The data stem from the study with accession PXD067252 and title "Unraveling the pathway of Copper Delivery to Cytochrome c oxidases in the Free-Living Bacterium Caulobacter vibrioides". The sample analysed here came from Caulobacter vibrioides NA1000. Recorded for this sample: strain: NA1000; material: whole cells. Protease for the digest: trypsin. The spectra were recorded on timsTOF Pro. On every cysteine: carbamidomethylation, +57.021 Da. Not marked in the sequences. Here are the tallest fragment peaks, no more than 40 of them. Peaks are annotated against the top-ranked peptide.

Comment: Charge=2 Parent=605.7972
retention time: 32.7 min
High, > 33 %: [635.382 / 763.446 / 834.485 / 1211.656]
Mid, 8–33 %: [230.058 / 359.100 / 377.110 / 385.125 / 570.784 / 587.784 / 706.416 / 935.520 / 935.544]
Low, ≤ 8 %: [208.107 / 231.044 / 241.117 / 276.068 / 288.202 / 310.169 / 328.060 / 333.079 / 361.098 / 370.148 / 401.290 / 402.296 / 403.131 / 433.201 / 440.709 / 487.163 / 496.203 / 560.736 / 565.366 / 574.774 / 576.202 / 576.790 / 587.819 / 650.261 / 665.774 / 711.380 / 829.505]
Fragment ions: {"763.446": "y7+", "635.382": "y5+", "834.485": "y8+", "706.416": "y6+", "377.110": "b3+", "935.520": "y9+", "359.100": "b3-H2O+", "576.202": "b6+", "276.068": "b2+", "288.202": "y2+", "487.163": "b5-H2O+", "401.290": "y3+"}
Proposed sequence: CDTAGAYAILR
Estimated confidence: firm
Mods: only the fixed ones | Molecular formula: C51H83N15O17S | Precursor error: -1.1 ppm | Cleavages seen: 7 of 10 | Protein: ABC transporter permease protein (CCNA_02403, A0A0H3CC01) | Protein positions: 56-66 | Observed mass: 1209.580 Da | Order taken from the database: C1-D2, Y7-A8, L10-R11